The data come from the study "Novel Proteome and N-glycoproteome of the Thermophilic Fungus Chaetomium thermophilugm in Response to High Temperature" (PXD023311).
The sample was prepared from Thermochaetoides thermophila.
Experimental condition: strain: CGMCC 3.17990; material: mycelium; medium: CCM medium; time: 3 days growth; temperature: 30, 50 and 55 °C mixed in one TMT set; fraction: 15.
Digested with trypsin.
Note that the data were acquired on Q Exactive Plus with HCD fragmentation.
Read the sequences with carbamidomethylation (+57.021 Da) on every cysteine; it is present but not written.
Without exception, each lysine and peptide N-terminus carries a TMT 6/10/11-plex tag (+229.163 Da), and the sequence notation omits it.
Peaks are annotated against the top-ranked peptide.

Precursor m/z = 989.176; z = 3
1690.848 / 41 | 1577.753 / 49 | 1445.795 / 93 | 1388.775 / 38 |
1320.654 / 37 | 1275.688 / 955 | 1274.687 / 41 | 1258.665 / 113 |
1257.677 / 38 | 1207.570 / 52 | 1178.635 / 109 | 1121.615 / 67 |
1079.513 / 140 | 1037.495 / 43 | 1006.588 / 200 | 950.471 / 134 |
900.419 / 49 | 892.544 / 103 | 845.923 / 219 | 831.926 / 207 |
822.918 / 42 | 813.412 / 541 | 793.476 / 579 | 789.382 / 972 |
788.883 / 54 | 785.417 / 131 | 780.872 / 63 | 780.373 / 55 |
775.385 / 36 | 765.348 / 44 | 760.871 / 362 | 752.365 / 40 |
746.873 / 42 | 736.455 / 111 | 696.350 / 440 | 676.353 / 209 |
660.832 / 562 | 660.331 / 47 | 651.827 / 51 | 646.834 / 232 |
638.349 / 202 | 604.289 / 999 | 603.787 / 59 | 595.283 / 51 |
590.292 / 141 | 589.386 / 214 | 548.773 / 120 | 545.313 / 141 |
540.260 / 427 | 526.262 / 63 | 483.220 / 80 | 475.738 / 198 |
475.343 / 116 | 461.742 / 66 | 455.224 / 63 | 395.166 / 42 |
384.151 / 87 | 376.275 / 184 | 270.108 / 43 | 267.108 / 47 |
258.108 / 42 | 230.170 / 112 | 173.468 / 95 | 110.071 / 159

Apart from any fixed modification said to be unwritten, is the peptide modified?
The answer is no.

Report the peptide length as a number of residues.
23 residues in total.

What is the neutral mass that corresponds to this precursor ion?
2964.506 Da, where the mass equals 3 times (m/z − 1.00728).

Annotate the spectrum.
y1 +K at 376.275, y2 +V at 475.343, y3 +N at 589.386, y4 +F at 736.455, y5 +G at 793.476, y6 +V at 892.544, y7 +N at 1006.588, y8 +D at 1121.615, y9 +G at 1178.635, y10 +P at 1275.688, y10++ at 638.349, y11 +L at 1388.775, y12 +G at 1445.795, b3 +SVE at 545.313, b4 +M at 676.353, b5 +H at 813.412, b6 +H at 950.471, b6++ at 475.738, b7 +E at 1079.513, b7++ at 540.260, b8 +Q at 1207.570, b8++ at 604.289, b9 +L at 1320.654, b9++ at 660.832, b10++ +A at 696.350, b11++ +E at 760.871, b12 +G at 1577.753, b12++ at 789.382, b13 +L at 1690.848, b13++ at 845.923, b17++ at 1037.495, y10-H2O at 1257.677, y10-NH3 at 1258.665, b8-H2O++ at 595.283, b9-H2O++ at 651.827, b11-NH3++ at 752.365, b12-H2O++ at 780.373, b12-NH3++ at 780.872, a5 at 785.417, int. EQ at 258.108, int. HE at 267.108, int. PGD at 270.108, int. PGDN at 384.151, int. HEQ at 395.166, int. PGDNV at 483.220, immonium H at 110.071, intact tag at 230.170

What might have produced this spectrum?
SVEMHHEQLAEGLPGDNVGFNVK
Estimated probability: 99%
Could also be: none found